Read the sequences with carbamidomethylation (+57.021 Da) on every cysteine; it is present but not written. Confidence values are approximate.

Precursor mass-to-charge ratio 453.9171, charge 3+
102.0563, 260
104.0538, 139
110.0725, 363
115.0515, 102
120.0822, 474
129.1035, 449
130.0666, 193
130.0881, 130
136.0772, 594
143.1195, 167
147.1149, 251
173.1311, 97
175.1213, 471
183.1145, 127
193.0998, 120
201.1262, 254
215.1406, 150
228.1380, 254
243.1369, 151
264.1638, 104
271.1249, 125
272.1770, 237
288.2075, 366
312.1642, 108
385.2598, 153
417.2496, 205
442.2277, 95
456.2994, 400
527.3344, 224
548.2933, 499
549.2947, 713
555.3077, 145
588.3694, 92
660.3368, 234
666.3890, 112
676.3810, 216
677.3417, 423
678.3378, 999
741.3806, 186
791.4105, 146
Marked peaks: 102.0563 -> E immonium; 104.0538 -> M immonium; 136.0772 -> Y immonium; 175.1213 -> y1; 271.1249 -> b2-17; 272.1770 -> y2; 385.2598 -> y3; 442.2277 -> b4; 456.2994 -> y4; 555.3077 -> b5; 676.3810 -> y6; 741.3806 -> b7
Sequence: MRPGLEGYALPR
Match confidence: very high
Formula: C60H98N18O16S; Mass error: +12.2 ppm; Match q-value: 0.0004; Protein: DNA replication licensing factor MCM5 (MCM5, P33992); Location: 184-195; Organism: Homo sapiens; Neutral mass: 1358.729 Da

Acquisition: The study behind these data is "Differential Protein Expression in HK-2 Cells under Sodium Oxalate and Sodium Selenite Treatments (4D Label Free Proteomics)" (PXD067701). Sample from Homo sapiens. Sample conditions: strain: HK-2; material: cells. Enzyme used for proteolysis: trypsin. Mass spectrometer Q Exactive, fragmentation HCD.